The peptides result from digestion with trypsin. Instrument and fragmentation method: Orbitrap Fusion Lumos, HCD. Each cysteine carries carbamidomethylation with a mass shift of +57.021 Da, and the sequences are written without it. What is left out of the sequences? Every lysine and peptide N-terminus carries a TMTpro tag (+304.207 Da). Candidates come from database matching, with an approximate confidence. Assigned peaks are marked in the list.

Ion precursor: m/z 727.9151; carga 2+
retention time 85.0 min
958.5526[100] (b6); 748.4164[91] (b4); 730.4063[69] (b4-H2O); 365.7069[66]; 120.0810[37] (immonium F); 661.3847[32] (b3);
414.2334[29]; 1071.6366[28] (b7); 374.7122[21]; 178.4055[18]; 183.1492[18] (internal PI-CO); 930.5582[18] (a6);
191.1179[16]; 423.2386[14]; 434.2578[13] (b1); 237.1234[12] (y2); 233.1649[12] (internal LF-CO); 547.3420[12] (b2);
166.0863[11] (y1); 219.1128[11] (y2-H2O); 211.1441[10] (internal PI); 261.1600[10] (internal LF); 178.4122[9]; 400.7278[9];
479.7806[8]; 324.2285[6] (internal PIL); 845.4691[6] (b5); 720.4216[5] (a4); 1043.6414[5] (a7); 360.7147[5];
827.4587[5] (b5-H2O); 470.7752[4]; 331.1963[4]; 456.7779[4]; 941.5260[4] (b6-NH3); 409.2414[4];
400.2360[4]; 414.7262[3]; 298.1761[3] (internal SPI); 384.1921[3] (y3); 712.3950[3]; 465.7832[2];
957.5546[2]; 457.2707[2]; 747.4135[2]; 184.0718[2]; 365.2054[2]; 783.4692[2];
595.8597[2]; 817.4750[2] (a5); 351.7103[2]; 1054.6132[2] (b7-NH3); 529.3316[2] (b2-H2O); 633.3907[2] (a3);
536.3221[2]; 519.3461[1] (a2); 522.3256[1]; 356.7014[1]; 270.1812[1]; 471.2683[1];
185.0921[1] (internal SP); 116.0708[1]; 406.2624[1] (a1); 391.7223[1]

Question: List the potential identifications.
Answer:
* ELNSPILFAF [high]

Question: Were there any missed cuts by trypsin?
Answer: Count: 0.